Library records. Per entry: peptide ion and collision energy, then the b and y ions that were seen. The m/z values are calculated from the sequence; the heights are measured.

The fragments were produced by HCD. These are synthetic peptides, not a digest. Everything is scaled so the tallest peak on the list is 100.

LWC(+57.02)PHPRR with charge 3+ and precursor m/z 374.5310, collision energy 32
(175.119,100%) y1
(214.640,90%) y3^2+
(283.169,7%) y4^2+
(300.171,4%) b2
(331.696,21%) y5^2+
(411.711,27%) y6^2+
(428.273,12%) y3
(504.751,23%) y7^2+
(662.385,9%) y5

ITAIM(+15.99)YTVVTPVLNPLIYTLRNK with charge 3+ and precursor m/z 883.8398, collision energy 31
(147.113,40%) y1
(215.139,71%) b2
(261.156,26%) y2
(286.176,32%) b3
(399.260,15%) b4
(417.257,15%) y3
(546.296,17%) b5
(559.340,35%) y9^2+
(616.362,17%) y10^2+
(631.389,12%) y5
(770.964,100%) y13^2+
(794.452,57%) y6
(810.407,15%) b7
(821.488,54%) y14^2+
(871.022,23%) y15^2+
(907.536,42%) y7
(920.556,24%) y16^2+
(971.080,24%) y17^2+
(1052.612,31%) y18^2+
(1117.673,100%) y9
(1126.130,13%) y19^2+
(1231.716,43%) y10
(1344.800,18%) y11
(1540.921,64%) y13
(1641.969,22%) y14

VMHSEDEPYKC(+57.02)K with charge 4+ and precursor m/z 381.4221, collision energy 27
(147.113,4%) y1
(184.591,1%) b3^2+
(218.123,1%) y3^2+
(292.628,1%) b5^2+
(299.655,1%) y4^2+
(307.143,20%) y2
(348.181,55%) y5^2+
(350.142,1%) b6^2+
(368.175,4%) b3
(412.702,9%) y6^2+
(414.663,1%) b7^2+
(431.524,54%) y10^3+
(435.238,16%) y3
(455.207,1%) b4
(463.190,3%) b8^2+
(470.216,10%) y7^2+
(475.204,100%) y11^3+
(534.737,5%) y8^2+
(578.253,66%) y9^2+
(584.250,1%) b5
(598.302,17%) y4
(646.782,34%) y10^2+
(695.354,32%) y5
(699.277,4%) b6
(824.397,3%) y6
(828.319,3%) b7
(939.424,6%) y7
(1068.467,1%) y8
(1155.499,1%) y9

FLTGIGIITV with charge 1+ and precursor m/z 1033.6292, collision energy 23
(219.134,2%) y2
(261.160,1%) b2
(332.218,3%) y3
(362.207,1%) b3
(419.229,9%) b4
(445.302,1%) y4
(502.324,6%) y5
(532.313,24%) b5
(589.334,32%) b6
(615.408,5%) y6
(672.429,11%) y7
(702.419,100%) b7
(773.477,15%) y8
(815.503,85%) b8
(886.561,1%) y9
(916.550,31%) b9

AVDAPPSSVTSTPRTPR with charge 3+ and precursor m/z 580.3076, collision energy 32
(171.113,17%) b2
(175.119,2%) y1
(272.172,1%) y2
(286.140,31%) b3
(357.177,5%) b4
(373.219,1%) y3
(407.730,1%) y7^2+
(454.230,1%) b5
(458.254,1%) y8^2+
(507.788,1%) y9^2+
(551.304,2%) y10^2+
(594.820,5%) y11^2+
(626.373,1%) y5
(638.314,1%) b7
(643.347,40%) y12^2+
(683.852,6%) b14^2+
(691.873,100%) y13^2+
(727.392,28%) y14^2+
(784.905,43%) y15^2+
(814.453,1%) y7
(834.439,1%) y16^2+
(915.501,1%) y8
(1101.601,1%) y10
(1188.633,1%) y11
(1285.686,1%) y12

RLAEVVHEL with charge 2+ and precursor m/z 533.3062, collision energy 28
(132.102,1%) y1
(261.145,4%) y2
(270.192,1%) b2
(285.174,1%) b5^2+
(334.708,1%) b6^2+
(341.230,1%) b3
(398.203,25%) y3
(403.238,86%) b7^2+
(467.759,100%) b8^2+
(470.272,6%) b4
(497.272,3%) y4
(569.341,13%) b5
(596.340,2%) y5
(668.409,87%) b6
(796.420,1%) y7
(805.468,20%) b7
(909.504,1%) y8
(934.510,1%) b8

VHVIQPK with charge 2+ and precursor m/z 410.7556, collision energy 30
(147.113,36%) y1
(237.135,100%) b2
(244.166,99%) y2
(336.203,30%) b3
(361.221,95%) y6^2+
(372.224,5%) y3
(449.287,5%) b4
(485.308,15%) y4
(577.346,7%) b5
(584.377,41%) y5

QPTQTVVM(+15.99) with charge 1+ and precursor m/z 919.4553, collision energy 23
(166.053,6%) y1
(226.119,2%) b2
(265.122,19%) y2
(327.166,7%) b3
(364.190,17%) y3
(455.225,18%) b4
(465.238,25%) y4
(556.273,24%) b5
(593.296,19%) y5
(655.341,100%) b6
(694.344,19%) y6
(754.409,98%) b7
(791.397,9%) y7

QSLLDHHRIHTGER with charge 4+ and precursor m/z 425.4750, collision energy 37
(175.119,93%) y1
(181.095,35%) y3^2+
(300.148,7%) y5^2+
(304.162,6%) y2
(329.842,3%) b8^3+
(335.849,5%) y8^3+
(361.183,25%) y3
(381.536,46%) y9^3+
(416.209,6%) b7^2+
(419.878,14%) y10^3+
(434.741,19%) y7^2+
(457.573,10%) y11^3+
(462.231,38%) y4
(494.260,18%) b8^2+
(495.267,17%) y12^3+
(503.270,100%) y8^2+
(571.800,48%) y9^2+
(599.290,21%) y5
(629.313,25%) y10^2+
(685.855,16%) y11^2+
(694.352,6%) b6
(712.374,21%) y6
(831.411,5%) b7

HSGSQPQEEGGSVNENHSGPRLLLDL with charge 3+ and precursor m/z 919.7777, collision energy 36
(132.102,5%) y1
(225.098,100%) b2
(247.129,11%) y2
(282.120,14%) b3
(297.635,2%) b6^2+
(360.213,2%) y3
(361.664,4%) b7^2+
(369.152,19%) b4
(426.186,6%) b8^2+
(497.210,84%) b5
(560.827,4%) y10^2+
(594.263,6%) b6
(722.322,16%) b7
(839.535,13%) y7
(851.364,15%) b8
(896.556,42%) y8
(953.984,2%) y18^2+
(980.407,11%) b9
(983.588,58%) y9
(1037.428,4%) b10
(1094.450,7%) b11
(1120.647,22%) y10
(1131.062,4%) y21^2+
(1181.482,10%) b12
(1199.560,3%) b23^2+
(1234.690,20%) y11
(1280.550,4%) b13
(1363.733,11%) y12
(1477.776,15%) y13
(1637.679,3%) b16
(1720.898,3%) y16
(1777.919,9%) y17
(1906.962,3%) y18

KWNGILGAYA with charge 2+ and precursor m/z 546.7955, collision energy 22
(253.118,44%) y2
(324.155,3%) y3
(381.177,5%) y4
(385.221,4%) b7^2+
(420.740,16%) b8^2+
(494.261,11%) y5
(502.272,7%) b9^2+
(599.330,11%) b5
(712.414,15%) b6
(769.436,11%) b7
(840.473,100%) b8
(1003.536,13%) b9

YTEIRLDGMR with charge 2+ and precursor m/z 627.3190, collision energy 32
(175.119,54%) y1
(265.118,6%) b2
(363.181,100%) y3
(394.161,6%) b3
(430.742,52%) y7^2+
(478.208,24%) y4
(545.787,7%) y9^2+
(663.346,15%) b5
(776.430,8%) b6
(891.457,68%) b7
(1079.519,13%) b9